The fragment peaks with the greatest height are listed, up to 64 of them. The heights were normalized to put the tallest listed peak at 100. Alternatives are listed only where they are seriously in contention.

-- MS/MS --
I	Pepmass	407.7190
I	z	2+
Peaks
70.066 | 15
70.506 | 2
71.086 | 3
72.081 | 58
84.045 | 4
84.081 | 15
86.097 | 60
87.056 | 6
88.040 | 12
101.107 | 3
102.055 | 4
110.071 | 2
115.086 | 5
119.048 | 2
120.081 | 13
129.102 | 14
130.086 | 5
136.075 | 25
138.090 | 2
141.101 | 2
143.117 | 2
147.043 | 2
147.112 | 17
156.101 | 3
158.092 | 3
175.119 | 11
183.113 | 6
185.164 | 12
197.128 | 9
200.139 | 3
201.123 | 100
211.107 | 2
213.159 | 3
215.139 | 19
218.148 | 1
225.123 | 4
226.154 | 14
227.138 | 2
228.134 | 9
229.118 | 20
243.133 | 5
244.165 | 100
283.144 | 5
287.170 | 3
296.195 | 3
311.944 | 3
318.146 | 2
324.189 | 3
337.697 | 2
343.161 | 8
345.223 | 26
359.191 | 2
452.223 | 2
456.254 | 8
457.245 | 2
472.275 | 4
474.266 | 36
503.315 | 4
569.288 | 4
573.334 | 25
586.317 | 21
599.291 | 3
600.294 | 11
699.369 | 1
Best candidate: DLNLDPK (almost certain)
Elemental formula: C35H59N9O13 | Bond coverage: 5 of 6 | Source protein: Enterochelin esterase (SAMN05444388_11735, A0A1M5VFJ6) | Taxon: Flavobacterium johnsoniae | Measured neutral mass: 813.423 Da
Annotated peaks:
imm(P) 70.066
imm(K-17) 84.081
imm(L/I) 86.097
imm(N) 87.056
a_1 88.040
imm(K) 101.107
y_1-18 129.102
y_1-17 130.086
y_1 147.112
int(LN-28) 200.139
a_2 201.123
b_2-18 211.107
y_2-18 226.154
y_2-17 227.138
int(LN) 228.134
b_2 229.118
y_2 244.165
b_3 343.161
y_3 359.191
y_4 472.275
y_5-17 569.288
y_5 586.317

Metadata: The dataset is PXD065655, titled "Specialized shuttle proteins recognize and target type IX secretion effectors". The biological source of the sample is Flavobacterium johnsoniae. Recorded for this sample: strain: CJ1827 (streptomycin-resistant derivative of ATCC 17061); material: cell lysate; medium: Casitone Yeast Extract (CYE); extract: anti-GFP co-immunoprecipitation after DSSO cross-linking. Digestion was done with trypsin. Instrument for these spectra: Q Exactive Plus. Peaks come from MaxQuant's processed lists, in which most multiply charged fragments are given as 1+.